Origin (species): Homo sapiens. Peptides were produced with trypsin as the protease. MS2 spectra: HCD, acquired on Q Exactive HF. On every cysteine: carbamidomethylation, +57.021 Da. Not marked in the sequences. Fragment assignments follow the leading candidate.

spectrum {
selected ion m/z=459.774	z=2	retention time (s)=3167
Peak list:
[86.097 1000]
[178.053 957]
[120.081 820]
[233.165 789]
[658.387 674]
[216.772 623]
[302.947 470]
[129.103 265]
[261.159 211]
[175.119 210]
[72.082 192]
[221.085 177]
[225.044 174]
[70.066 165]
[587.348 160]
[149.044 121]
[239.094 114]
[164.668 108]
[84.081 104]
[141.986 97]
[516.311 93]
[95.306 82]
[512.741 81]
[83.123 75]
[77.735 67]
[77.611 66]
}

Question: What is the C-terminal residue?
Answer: Arginine (R).

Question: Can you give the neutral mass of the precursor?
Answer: Result 917.533 Da; calc: (m/z − 1.00728) × 2.

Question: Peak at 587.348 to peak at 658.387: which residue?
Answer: They sit 71.039 apart, and that matches alanine (A) (residue mass 71.037).

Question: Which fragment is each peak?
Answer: y1+ 175.119 | y4+ 516.311 | y5+ 587.348 | y6+ 658.387 | b2+ 261.159 | a2+ 233.165 | imm(V) 72.082 | imm(L/I) 86.097 | imm(F) 120.081

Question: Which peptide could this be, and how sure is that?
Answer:
1) FIAAVIER (0.99)